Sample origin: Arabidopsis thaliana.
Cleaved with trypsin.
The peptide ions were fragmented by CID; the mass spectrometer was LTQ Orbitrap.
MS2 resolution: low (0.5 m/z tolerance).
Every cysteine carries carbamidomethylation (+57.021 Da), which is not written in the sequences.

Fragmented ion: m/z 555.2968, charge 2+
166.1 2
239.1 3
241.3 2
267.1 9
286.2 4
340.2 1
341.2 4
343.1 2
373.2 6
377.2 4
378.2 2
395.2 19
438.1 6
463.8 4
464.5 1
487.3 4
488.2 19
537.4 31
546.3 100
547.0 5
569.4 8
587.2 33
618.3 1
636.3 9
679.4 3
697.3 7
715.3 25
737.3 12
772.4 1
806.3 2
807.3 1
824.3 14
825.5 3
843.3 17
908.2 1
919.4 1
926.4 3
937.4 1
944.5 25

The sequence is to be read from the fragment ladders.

Precursor record: m/z 555.2968 | charge 2+ | neutral mass 1108.579 Da.

Here is the y series, read from the C-terminus and starting from water plus a proton (19.018):
y1 166.1: +147.1 = F
y2 267.1: +101.0 = T
y3 395.2: +128.1 = K/Q
y5 636.3: +241.1 = tentatively K/Q + L/I, order unknown
y6 737.3: +101.0 = T
y7 824.3: +87.0 = S
Subtract the last y ion from the whole peptide (MH+): 285.3 = tentatively E + R, or V + W, order unknown

Reading from the N-terminal end, the b series starts at a proton (1.007):
b 286.2: +285.2 = tentatively E + R, or V + W, order unknown
b 373.2: +87.0 = S
b 587.2: +214.0 = tentatively D + V, or L/I + T, order unknown
b 715.3: +128.1 = K/Q
b 843.3: +128.0 = K/Q
b 944.5: +101.2 = T
Last b ion to whole peptide (MH+, less water): 147.1 = F

Across the two ladders, b 587.2 to the complement of y 636.3: 112.9 = L/I

Sequence with mass gaps: [285.2 Da]STL(K/Q)(K/Q)TF. I and L are not distinguished.

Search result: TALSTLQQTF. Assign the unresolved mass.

285.2 = TAL (calculated 285.169)
Whole peptide: calculated 1108.576 Da, measured 1108.579.

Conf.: firm
Fragment assignments: y1 (166.1) | y2 (267.1) | y3 (395.2) | y5 (636.3) | y6 (737.3) | y7 (824.3) | b3 (286.2) | b4 (373.2) | b6 (587.2) | b7 (715.3) | b8 (843.3) | b9 (944.5) | y3-H2O (377.2) | y5-H2O (618.3) | y7-H2O (806.3) | y8-H2O (919.4) | b6-H2O (569.4) | b7-H2O (697.3) | b9-H2O (926.4) | prec-H2O^2 (546.3)